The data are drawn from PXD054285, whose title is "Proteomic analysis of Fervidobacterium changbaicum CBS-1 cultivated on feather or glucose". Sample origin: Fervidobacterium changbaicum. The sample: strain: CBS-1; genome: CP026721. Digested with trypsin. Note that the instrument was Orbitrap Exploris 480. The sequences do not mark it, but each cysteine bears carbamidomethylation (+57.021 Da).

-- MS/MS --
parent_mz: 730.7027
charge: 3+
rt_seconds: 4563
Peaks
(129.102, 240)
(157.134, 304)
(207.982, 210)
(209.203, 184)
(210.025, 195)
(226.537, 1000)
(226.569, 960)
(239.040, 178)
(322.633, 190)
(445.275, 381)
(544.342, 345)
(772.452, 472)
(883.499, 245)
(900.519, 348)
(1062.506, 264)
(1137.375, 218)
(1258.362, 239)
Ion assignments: 445.275 = y5, 544.342 = y6, 772.452 = y8, 900.519 = y9, 129.102 = y1-H2O, 883.499 = y9-NH3, 157.134 = a2
Peptide matches:
- ALEESFQQEEVQVEVGGALK 60%
- something unlisted 40%